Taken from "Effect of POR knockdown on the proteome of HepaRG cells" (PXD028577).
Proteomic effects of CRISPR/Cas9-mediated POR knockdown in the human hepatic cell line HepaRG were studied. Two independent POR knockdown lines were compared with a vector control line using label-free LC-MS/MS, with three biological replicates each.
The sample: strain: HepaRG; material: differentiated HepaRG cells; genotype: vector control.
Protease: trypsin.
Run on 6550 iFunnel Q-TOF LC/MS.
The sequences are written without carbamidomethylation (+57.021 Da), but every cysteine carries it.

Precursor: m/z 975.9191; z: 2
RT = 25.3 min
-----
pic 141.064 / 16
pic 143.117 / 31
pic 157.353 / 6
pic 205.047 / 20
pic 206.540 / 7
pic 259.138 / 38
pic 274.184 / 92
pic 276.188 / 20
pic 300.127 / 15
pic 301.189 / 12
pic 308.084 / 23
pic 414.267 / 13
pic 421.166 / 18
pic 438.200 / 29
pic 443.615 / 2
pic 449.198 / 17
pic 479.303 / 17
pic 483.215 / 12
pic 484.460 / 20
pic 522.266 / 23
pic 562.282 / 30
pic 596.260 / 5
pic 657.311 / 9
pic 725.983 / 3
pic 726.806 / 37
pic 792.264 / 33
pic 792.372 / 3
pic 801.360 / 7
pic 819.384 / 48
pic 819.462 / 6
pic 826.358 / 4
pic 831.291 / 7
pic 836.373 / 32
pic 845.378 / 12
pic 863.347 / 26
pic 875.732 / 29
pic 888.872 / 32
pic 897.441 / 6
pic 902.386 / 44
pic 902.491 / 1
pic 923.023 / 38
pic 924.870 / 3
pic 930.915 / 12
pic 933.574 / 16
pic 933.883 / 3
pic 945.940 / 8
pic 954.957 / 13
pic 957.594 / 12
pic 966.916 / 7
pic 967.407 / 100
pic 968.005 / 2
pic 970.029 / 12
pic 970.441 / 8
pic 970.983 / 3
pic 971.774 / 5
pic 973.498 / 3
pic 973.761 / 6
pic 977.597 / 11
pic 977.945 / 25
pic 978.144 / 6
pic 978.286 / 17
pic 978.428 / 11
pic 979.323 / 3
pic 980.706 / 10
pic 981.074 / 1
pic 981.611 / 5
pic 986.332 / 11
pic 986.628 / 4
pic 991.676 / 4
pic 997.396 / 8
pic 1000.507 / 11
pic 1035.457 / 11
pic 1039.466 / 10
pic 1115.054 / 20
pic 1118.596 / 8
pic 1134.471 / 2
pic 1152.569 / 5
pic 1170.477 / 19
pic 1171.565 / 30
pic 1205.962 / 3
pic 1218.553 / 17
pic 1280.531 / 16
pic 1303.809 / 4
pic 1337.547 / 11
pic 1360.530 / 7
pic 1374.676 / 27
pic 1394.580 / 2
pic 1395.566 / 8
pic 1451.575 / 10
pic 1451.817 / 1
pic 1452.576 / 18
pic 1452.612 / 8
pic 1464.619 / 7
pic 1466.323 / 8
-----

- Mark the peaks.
  y2 at 274.184, y6 at 836.373, y9 at 1280.531, y10 at 1337.547, y11 at 1394.580, y12 at 1451.575, y14++ at 826.358, b3 at 300.127, b16++ at 888.872, b5-NH3 at 483.215, b9-NH3 at 801.360, parent-H2O++ at 966.916, parent-NH3++ at 967.407

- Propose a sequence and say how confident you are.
  NANSLGGGFHCWTCDVR
Est. probability: 0.99

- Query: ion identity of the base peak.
  Identity of m/z 967.407: parent-NH3++ - the whole peptide after loss of ammonia.

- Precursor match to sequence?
  We calculate m/z 975.9203, so the error is -1.3 ppm.

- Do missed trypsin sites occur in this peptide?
  None present.

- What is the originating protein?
  Glycine amidinotransferase, mitochondrial (GATM, P50440), residues 397 to 413.